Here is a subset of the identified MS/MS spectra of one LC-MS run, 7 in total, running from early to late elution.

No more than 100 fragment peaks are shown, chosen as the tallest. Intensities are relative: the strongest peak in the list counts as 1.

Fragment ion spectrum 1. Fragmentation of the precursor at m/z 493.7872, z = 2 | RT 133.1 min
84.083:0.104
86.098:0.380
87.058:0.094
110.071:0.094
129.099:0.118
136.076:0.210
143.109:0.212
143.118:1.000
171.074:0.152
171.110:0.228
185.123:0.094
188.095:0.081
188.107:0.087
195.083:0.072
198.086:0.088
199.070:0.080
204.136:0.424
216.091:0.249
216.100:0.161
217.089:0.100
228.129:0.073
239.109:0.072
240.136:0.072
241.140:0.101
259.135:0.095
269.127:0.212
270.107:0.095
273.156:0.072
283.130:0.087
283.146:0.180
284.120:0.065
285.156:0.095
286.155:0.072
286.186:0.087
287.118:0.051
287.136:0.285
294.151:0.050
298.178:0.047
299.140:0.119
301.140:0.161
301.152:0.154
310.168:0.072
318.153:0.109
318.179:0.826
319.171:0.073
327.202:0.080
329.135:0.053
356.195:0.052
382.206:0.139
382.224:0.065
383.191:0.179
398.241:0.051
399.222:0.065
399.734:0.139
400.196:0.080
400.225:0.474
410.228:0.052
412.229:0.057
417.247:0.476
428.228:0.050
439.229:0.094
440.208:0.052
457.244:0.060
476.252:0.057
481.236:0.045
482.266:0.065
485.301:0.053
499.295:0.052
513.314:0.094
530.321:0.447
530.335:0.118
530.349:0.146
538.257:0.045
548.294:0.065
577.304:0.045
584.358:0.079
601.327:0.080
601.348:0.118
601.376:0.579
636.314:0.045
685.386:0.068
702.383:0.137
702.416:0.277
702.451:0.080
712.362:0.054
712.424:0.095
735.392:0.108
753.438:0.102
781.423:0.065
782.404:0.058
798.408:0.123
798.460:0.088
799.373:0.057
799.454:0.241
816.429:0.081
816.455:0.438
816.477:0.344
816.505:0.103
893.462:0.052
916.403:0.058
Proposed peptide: GINTALVNGK
Posterior probability: 99%
Mods: none
Theoretical neutral mass: 985.5556 Da
Interpreted peaks:
84.083  K-NH3 immonium
86.098  L/I immonium
87.058  N immonium
143.118  a2
171.110  b2
188.107  internal-NT-CO
198.086  internal-NT-H2O
204.136  y2
216.100  internal-NT
269.127  internal-NTA-H2O
285.156  b3
287.136  internal-NTA
301.152  y3-NH3
318.179  y3
327.202  internal-LVN
398.241  internal-ALVN
399.734  y8-H2O^2
400.225  y4-NH3
417.247  y4
439.229  b5-H2O
440.208  b5-NH3
457.244  b5
513.314  y5-NH3
530.335  y5
601.376  y6
685.386  y7-NH3
702.416  y7
798.460  y8-H2O
816.455  y8

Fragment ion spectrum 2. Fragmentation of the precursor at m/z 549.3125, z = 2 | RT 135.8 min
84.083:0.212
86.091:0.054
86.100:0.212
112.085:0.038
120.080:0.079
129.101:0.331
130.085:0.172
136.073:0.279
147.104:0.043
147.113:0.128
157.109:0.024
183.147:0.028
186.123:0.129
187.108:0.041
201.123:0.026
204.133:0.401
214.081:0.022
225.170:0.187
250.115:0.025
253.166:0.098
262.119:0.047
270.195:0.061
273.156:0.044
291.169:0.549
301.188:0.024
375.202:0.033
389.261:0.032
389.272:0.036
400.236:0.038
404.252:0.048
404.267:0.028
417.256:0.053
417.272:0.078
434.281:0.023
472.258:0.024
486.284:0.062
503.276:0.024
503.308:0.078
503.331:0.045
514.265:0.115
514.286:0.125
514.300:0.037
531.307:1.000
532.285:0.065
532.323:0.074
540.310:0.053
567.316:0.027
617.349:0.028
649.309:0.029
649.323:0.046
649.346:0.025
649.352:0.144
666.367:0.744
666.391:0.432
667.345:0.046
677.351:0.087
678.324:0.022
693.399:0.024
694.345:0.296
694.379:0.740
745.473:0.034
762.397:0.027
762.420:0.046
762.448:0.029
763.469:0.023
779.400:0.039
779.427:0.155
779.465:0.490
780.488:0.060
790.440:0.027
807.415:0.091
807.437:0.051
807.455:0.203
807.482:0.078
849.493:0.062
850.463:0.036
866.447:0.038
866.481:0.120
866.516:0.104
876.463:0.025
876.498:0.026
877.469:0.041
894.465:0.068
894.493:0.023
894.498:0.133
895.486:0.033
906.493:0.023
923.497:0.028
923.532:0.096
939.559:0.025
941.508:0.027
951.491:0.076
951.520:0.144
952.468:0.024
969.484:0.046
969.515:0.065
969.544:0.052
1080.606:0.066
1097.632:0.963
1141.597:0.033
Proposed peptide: RLFNYISGK
Posterior probability: 99%
Mods: none
Theoretical neutral mass: 1096.6029 Da
Interpreted peaks:
84.083  K-NH3 immonium
112.085  R-NH3 immonium
120.080  F immonium
129.101  y1-H2O
130.085  y1-NH3
136.073  Y immonium
147.113  y1
186.123  y2-H2O
187.108  y2-NH3
204.133  y2
253.166  b2-NH3
270.195  b2
273.156  y3-H2O
291.169  y3
375.202  internal-LFN
389.261  a3
400.236  b3-NH3
404.252  y4
417.256  b3
503.308  a4
514.286  b4-NH3
531.307  b4
540.310  precursor-H2O^2
567.316  y5
666.367  a5
677.351  b5-NH3
694.379  b5
779.465  a6
790.440  b6-NH3
807.455  b6
866.481  a7
876.463  b7-H2O
877.469  b7-NH3
894.493  b7
923.497  y8-H2O
941.508  y8
951.491  b8

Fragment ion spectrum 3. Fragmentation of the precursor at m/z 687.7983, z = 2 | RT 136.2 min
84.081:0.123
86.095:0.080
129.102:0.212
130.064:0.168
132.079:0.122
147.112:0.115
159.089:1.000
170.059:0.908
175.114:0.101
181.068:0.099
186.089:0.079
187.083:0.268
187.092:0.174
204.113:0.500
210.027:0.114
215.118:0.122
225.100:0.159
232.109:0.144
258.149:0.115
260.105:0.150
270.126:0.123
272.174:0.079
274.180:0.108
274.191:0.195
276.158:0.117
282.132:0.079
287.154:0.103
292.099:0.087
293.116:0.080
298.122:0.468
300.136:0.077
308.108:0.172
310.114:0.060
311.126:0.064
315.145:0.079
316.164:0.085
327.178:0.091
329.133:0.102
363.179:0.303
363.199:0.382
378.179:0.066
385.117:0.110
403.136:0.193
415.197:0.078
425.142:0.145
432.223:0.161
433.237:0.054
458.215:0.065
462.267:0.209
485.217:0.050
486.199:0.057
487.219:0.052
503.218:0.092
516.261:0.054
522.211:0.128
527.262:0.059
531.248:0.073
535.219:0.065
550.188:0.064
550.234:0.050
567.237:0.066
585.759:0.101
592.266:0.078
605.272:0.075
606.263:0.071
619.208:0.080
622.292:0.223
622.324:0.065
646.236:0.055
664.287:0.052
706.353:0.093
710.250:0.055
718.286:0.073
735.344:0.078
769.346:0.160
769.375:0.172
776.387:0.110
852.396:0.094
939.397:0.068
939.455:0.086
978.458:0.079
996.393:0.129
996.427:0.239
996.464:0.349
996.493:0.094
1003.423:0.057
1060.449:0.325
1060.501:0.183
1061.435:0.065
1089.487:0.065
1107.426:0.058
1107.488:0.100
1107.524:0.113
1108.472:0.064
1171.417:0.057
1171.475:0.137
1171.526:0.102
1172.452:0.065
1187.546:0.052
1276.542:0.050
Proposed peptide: WQGSM(+15.99)FC(+57.02)VSEK
Posterior probability: 99%
Mods: oxidation on M5 and carbamidomethylation on C7
Theoretical neutral mass: 1373.5744 Da
Interpreted peaks:
84.081  K-NH3 immonium
129.102  y1-H2O
147.112  y1
159.089  W immonium
258.149  y2-H2O
276.158  y2
287.154  a2
292.099  internal-GSM(+15.99)
298.122  b2-NH3
315.145  b2
363.179  y3
462.267  y4
522.211  y9-NH3^2
585.759  y10-H2O^2
605.272  y5-NH3
622.292  y5
769.346  y6
852.396  y7-CH4SO
1003.423  y8
1060.449  y9
1061.435  y9+i
1171.475  y10-NH3

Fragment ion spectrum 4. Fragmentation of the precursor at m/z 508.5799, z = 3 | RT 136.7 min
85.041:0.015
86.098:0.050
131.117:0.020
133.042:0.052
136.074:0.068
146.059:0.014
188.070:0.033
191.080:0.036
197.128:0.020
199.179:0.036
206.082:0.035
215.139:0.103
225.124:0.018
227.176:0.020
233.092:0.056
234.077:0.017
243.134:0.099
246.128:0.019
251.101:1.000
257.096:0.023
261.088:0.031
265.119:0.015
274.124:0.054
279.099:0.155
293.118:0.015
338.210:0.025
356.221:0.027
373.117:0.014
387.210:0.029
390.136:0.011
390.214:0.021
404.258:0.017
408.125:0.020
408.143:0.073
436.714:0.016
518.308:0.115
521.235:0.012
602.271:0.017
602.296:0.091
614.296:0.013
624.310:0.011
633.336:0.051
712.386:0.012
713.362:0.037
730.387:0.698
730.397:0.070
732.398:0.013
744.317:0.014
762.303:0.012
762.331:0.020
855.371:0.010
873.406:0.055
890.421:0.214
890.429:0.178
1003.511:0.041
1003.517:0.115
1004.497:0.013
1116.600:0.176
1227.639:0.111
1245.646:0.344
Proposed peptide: DYELLC(+57.02)PDNTRK
Posterior probability: 99%
Mods: carbamidomethylation on C6
Theoretical neutral mass: 1522.7086 Da
Interpreted peaks:
86.098  L/I immonium
133.042  C(cam) immonium
136.074  Y immonium
199.179  internal-LL-CO
215.139  internal-EL-CO
225.124  internal-EL-H2O
227.176  internal-LL
243.134  internal-EL
246.128  internal-LC(+57.02)-CO
251.101  a2
261.088  b2-H2O
265.119  internal-YE-CO
274.124  internal-LC(+57.02)
279.099  b2
293.118  internal-YE
338.210  internal-ELL-H2O
356.221  internal-ELL
373.117  internal-C(+57.02)PD
387.210  internal-LLC(+57.02)
390.136  b3-H2O
404.258  y3
408.143  b3
436.714  y7-H2O^2
518.308  y4
521.235  b4
633.336  y5
712.386  y6-H2O
713.362  y6-NH3
730.387  y6
873.406  b7-H2O
890.421  y7
1003.511  y8
1116.600  y9
1227.639  y10-H2O
1245.646  y10

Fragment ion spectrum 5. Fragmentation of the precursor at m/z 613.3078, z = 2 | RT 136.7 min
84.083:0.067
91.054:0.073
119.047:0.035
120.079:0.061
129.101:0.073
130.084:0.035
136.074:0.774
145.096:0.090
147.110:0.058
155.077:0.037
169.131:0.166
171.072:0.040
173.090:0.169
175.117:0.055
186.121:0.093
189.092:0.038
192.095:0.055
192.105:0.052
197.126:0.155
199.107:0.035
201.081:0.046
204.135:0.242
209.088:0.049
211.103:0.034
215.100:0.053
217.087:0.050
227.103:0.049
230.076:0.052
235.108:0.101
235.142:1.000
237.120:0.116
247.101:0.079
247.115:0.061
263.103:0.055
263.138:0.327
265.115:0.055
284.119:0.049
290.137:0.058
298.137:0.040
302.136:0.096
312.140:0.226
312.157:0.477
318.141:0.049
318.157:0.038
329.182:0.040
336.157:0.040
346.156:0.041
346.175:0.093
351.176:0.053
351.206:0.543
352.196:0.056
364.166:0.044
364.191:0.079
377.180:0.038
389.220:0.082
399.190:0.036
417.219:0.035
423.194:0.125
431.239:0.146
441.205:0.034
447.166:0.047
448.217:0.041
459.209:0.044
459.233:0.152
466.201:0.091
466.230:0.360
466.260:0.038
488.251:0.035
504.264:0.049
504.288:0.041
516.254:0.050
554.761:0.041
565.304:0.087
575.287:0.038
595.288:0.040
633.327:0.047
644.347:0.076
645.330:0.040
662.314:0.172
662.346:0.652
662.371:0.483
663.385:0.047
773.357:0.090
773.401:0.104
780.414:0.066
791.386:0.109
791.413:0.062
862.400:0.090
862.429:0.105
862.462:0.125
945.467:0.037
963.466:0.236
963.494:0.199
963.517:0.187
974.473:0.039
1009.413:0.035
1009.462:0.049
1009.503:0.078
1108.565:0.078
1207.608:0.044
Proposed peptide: VYTAEPVDFGK
Posterior probability: 90%
Mods: none
Theoretical neutral mass: 1224.6027 Da
Interpreted peaks:
84.083  K-NH3 immonium
120.079  F immonium
129.101  y1-H2O
130.084  y1-NH3
136.074  Y immonium
145.096  internal-TA-CO
147.110  y1
155.077  internal-TA-H2O
169.131  internal-PV-CO
173.090  internal-TA
186.121  y2-H2O
197.126  internal-PV
199.107  internal-EP-CO
204.135  y2
209.088  internal-EP-H2O
215.100  internal-VD
227.103  internal-EP
235.108  internal-DF-CO
235.142  a2
237.120  internal-YT-CO
263.103  internal-DF
263.138  b2
265.115  internal-YT
284.119  internal-TAE-H2O
298.137  internal-AEP
302.136  internal-TAE
312.157  internal-PVD
318.141  internal-YTA-H2O
336.157  internal-YTA
346.175  b3-H2O
351.206  y3
364.191  b3
399.190  internal-TAEP
417.219  b4-H2O
423.194  y8-NH3^2
448.217  y4-H2O
466.230  y4
554.761  y10-H2O^2
565.304  y5
644.347  y6-H2O
645.330  y6-NH3
662.346  y6
773.401  y7-H2O
791.386  y7
862.429  y8
945.467  y9-H2O
963.466  y9
1108.565  y10-H2O

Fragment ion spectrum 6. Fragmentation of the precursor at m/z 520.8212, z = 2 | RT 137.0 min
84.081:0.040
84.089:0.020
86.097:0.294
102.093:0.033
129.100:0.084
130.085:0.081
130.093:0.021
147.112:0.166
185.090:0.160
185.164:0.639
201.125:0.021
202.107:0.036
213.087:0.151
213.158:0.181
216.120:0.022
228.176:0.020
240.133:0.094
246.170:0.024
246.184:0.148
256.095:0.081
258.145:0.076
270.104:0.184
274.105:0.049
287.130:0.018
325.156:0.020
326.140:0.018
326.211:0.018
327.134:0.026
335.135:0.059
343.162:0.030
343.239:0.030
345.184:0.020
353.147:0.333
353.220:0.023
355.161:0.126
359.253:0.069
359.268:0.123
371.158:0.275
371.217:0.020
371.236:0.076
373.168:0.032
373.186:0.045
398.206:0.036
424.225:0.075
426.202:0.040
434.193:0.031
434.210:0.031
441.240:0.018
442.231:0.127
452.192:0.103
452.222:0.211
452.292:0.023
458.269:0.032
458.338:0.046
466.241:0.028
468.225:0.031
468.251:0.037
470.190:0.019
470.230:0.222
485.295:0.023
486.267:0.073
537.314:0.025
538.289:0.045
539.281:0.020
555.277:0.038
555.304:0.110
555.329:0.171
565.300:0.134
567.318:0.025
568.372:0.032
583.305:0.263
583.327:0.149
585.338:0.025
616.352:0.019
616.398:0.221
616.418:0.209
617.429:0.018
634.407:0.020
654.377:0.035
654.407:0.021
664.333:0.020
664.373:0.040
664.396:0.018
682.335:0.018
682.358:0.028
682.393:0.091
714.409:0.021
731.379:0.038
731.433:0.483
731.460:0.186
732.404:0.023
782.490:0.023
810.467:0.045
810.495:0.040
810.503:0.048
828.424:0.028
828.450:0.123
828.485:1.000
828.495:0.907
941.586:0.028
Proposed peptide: VLPDGTVLVK
Posterior probability: 99%
Mods: none
Theoretical neutral mass: 1039.6277 Da
Interpreted peaks:
84.081  K-NH3 immonium
86.097  L/I immonium
129.100  y1-H2O
130.085  y1-NH3
147.112  y1
185.090  internal-PD-CO
185.164  a2
201.125  internal-TV
213.087  internal-PD
213.158  b2
228.176  y2-H2O
240.133  internal-GTV-H2O
246.184  y2
256.095  internal-DGT-H2O
258.145  internal-GTV
274.105  internal-DGT
359.268  y3
371.158  internal-PDGT
371.236  internal-GTVL
373.168  internal-DGTV
458.338  y4
470.230  internal-PDGTV
565.300  b6-H2O
583.305  b6
616.398  y6
654.377  a7
664.373  b7-H2O
682.393  b7
714.409  y7-NH3
731.433  y7
810.467  y8-H2O
828.485  y8
941.586  y9

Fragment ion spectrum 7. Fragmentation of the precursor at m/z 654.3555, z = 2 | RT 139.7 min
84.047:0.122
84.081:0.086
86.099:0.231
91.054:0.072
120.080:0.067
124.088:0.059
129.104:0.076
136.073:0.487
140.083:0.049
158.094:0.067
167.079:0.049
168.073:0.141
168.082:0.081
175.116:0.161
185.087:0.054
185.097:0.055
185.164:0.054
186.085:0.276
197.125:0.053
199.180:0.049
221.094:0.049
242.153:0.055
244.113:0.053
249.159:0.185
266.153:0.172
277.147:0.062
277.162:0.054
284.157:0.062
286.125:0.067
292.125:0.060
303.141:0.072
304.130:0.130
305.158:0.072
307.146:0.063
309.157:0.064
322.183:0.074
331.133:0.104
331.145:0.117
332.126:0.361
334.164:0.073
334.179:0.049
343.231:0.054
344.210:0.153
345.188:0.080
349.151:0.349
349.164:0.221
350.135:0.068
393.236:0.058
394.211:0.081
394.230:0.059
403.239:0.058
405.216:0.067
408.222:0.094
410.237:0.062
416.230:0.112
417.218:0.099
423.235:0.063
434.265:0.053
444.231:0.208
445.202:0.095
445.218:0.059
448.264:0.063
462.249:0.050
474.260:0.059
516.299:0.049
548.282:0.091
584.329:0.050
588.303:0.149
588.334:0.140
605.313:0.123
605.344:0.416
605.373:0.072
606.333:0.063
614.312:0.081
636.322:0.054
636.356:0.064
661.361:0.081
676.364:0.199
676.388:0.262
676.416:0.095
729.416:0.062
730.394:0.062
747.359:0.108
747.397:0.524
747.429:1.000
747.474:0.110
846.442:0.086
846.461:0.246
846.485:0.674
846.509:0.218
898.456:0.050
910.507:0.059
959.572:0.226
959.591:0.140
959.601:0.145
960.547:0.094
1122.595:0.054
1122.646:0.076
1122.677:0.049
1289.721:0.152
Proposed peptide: QGYLVAAPSVFR
Posterior probability: 90%
Mods: none
Theoretical neutral mass: 1306.7034 Da
Interpreted peaks:
84.047  Q-NH3 immonium
86.099  L/I immonium
120.080  F immonium
136.073  Y immonium
158.094  a2
167.079  internal-PS-H2O
168.073  b2-H2O
175.116  y1
185.097  internal-PS
186.085  b2
221.094  internal-GY
242.153  internal-VAA
266.153  internal-PSV-H2O
284.157  internal-PSV
305.158  y2-NH3
322.183  y2
331.145  b3-H2O
332.126  b3-NH3
334.179  internal-GYL
349.151  b3
444.231  b4-H2O
445.202  b4-NH3
462.249  b4
588.303  y5-NH3
605.344  y5
614.312  b6-H2O
676.388  y6
729.416  y7-H2O
730.394  y7-NH3
747.429  y7
846.485  y8
959.572  y9
1122.646  y10

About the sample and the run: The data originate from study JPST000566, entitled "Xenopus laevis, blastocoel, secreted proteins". Sample from Xenopus laevis. The protease used was trypsin.